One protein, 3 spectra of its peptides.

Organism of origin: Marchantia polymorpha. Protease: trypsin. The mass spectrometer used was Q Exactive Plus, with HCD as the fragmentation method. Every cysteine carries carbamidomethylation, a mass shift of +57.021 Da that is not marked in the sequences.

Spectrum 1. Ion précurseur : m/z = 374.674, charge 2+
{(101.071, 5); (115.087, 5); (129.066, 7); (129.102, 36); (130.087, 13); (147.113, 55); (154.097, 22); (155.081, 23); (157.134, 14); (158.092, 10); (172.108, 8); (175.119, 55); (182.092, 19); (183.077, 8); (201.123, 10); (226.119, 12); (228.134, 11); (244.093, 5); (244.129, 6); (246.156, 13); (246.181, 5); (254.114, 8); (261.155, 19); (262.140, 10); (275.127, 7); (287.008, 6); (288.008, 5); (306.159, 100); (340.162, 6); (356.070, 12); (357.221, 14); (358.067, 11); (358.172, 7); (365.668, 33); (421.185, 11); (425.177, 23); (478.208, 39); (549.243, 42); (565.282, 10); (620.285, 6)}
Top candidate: QAAGDMR
Estimated probability: 99%
Fragment annotation: 101.071 a1; 129.066 int AG; 158.092 y1-NH3; 172.108 a2; 175.119 y1; 182.092 b2-H2O; 183.077 b2-NH3; 244.093 int AGD; 254.114 b3-NH3; 275.127 y5++; 306.159 y2; 365.668 parent-H2O++; 421.185 y3; 425.177 b5-H2O; 478.208 y4; 549.243 y5; 620.285 y6

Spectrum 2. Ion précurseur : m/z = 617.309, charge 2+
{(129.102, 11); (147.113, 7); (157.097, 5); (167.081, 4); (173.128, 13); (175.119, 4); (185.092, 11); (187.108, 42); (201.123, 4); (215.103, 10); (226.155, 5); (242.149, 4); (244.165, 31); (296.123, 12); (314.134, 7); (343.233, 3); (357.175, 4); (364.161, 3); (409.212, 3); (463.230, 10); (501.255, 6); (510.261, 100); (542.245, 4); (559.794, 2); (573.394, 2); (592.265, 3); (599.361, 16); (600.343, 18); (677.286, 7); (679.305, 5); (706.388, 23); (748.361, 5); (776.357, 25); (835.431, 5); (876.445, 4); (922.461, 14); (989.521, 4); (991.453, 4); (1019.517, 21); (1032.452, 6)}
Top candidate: DVPSEPEHVPK
Estimated probability: 99%
Fragment annotation: 129.102 y1-H2O; 147.113 y1; 157.097 int PS-CO; 167.081 int PS-H2O; 185.092 int PS; 187.108 a2; 215.103 b2; 226.155 y2-H2O; 244.165 y2; 296.123 int PSE-H2O; 314.134 int PSE; 343.233 y3; 364.161 int PEH; 409.212 y7-H2O++; 463.230 int PEHV; 501.255 y9-H2O++; 510.261 y9++; 559.794 y10++; 677.286 int PSEPEH; 706.388 y6; 835.431 y7; 922.461 y8; 1019.517 y9

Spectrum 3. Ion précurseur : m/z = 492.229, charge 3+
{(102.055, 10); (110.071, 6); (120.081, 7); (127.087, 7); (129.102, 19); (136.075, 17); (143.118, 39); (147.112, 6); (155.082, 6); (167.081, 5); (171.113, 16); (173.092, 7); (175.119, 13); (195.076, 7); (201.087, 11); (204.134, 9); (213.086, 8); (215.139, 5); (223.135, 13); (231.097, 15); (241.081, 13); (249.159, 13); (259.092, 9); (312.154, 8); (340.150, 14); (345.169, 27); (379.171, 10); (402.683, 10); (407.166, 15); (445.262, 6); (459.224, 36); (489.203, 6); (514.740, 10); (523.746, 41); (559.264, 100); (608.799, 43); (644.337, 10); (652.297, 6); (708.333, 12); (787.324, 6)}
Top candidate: EEVAELDEDNRR
Estimated probability: 99%
Fragment annotation: 102.055 a1; 143.118 int VA-CO; 171.113 int VA; 173.092 int AE-CO; 175.119 y1; 201.087 int AE; 223.135 y3++; 231.097 a2; 241.081 b2-H2O; 259.092 b2; 340.150 b3-H2O; 345.169 y5++; 402.683 y6++; 445.262 y3; 459.224 y7++; 514.740 y8-H2O++; 523.746 y8++; 559.264 y9++; 608.799 y10++; 787.324 y6-NH3

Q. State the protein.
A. AIG1-type G domain-containing protein (AXG93_3296s1110, A0A176WM66).